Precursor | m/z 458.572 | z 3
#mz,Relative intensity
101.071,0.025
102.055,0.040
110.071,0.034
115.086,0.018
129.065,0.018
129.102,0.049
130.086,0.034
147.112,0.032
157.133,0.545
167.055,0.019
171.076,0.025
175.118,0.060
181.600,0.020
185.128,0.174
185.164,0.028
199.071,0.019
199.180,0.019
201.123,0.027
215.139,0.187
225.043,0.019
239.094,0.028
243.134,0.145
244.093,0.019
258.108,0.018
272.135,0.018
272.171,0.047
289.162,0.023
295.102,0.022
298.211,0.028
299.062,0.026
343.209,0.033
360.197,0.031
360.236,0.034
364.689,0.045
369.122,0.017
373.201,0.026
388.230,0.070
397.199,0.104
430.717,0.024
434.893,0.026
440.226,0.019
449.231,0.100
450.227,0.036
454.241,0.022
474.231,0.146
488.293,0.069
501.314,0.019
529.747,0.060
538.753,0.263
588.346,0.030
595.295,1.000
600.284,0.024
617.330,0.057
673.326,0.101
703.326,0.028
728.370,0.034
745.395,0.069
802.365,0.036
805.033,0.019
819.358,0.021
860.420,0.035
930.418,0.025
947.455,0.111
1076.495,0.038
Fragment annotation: y1 +K = 147.112; y3 +GR = 360.236; y4 +Q = 488.293; y5 +E = 617.330; y6 +Q = 745.395; y6^2 = 373.201; y7 +D = 860.420; y7^2 = 430.717; y8 +S = 947.455; y8^2 = 474.231; y9 +E = 1076.495; y9^2 = 538.753; y10^2 +I = 595.295; y10^3 = 397.199; y11^3 +I = 434.893; b2 +AI = 185.128; b3 +I = 298.211; y1-18 = 129.102; y1-17 = 130.086; y3-17 = 343.209; y6-17 = 728.370; y6-17^2 = 364.689; y8-17 = 930.418; y9-18^2 = 529.747; a2 = 157.133; internal-IE-28 = 215.139; internal-IE = 243.134; internal-DQ = 244.093; internal-QE = 258.108; imm(Q) = 101.071; imm(E) = 102.055
Peptide: AIIESDQEQGRK 0.99
PTMs: none; Chemical formula: C56H96N18O22; Matched intensity: 77%; Bonds covered: 10 of 11; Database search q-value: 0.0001; Source protein: Secernin-1 (SCRN1, Q12765); Position in protein: 356-367; Observed mass: 1372.694 Da; Order taken from the database: G10-R11

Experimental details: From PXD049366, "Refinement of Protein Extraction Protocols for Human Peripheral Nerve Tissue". This sample is of Homo sapiens origin. Sample details: material: sural nerve tissue, fresh frozen; extract: RIPA buffer then 8 M urea, Bullet Blender; dose: 4700 µg tissue. enzyme=trypsin. Note that the data were acquired on Orbitrap Eclipse with HCD fragmentation.